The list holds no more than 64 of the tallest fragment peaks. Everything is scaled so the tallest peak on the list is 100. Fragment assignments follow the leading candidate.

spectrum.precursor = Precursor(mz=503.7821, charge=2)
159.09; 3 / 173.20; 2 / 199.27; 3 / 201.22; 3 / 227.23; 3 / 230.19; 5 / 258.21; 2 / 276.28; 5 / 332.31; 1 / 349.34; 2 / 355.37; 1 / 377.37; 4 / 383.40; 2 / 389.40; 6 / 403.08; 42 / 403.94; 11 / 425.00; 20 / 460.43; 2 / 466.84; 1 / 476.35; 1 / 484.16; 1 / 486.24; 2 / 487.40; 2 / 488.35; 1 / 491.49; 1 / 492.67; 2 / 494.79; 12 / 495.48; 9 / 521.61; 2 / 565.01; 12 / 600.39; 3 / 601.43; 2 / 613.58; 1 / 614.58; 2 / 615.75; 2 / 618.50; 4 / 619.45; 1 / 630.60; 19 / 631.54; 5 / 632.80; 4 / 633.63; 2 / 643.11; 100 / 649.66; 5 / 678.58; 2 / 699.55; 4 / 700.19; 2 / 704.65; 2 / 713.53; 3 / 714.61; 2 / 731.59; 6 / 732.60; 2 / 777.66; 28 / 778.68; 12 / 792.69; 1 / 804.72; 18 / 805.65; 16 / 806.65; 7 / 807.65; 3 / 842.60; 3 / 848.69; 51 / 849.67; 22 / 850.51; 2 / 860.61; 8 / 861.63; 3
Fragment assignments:
276.28 y_2+
389.40 y_3+
630.60 y_5+
777.66 y_6+
848.69 y_7+
425.00 y_7++
460.43 y_8++
230.19 b_3+
377.37 b_4+
618.50 b_6+
731.59 b_7+
860.61 b_8+
600.39 b_6-H2O+
713.53 b_7-H2O+
842.60 b_8-H2O+
349.34 a_4+
494.79 precursor-H2O++
619.45 b_6+ isotope
631.54 y_5+ isotope
732.60 b_7+ isotope
778.68 y_6+ isotope
849.67 y_7+ isotope
861.63 b_8+ isotope
First choice: SAAFQLIEK
P(correct): 99%
Alternative assignments: none
Formula: C46H75N11O14; Matched intensity: 44%; Protein match: fructokinase (SELMODRAFT_236970, D8TFV9); Location: 302-310; Protein's organism: Selaginella moellendorffii; Residues whose order the peaks leave open: Q5-L6

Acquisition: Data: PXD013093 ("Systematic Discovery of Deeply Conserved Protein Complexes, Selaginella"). Sample from Selaginella moellendorffii. Conditions of this sample: run type: fraction series; material: green tissue; extract: native protein extract, size exclusion chromatography; fraction: SEC fraction 23. The peptides come from proteins digested with trypsin. Measured on Orbitrap Fusion Lumos. MS2 resolution: low (0.5 m/z tolerance).